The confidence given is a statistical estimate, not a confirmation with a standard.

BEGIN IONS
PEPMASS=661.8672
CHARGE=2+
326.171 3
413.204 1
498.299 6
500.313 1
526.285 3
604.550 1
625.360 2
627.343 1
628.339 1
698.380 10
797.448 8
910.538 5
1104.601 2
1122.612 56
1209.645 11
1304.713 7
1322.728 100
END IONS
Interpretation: LSPDIVAEHK[+86.0368]K
Estimated confidence: 85%
Theoretical neutral mass: 1321.7242 Da
Explained intensity: 95%
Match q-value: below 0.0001
Taxon: Mus musculus
Observed mass: 1321.720 Da
Peaks accounted for: 326.171 int(PDI); 413.204 b4; 498.299 y3; 526.285 b5; 625.360 b6; 627.343 y4; 698.380 y5; 797.448 y6; 910.538 y7; 1104.601 y9-H2O; 1122.612 y9; 1209.645 y10; 1322.728 p

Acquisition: Biological source: Mus musculus. Sample details: material: kidney. Protease used: trypsin. MS instrument: timsTOF Pro. Charge deconvolution was applied to those fragments whose charge was readable.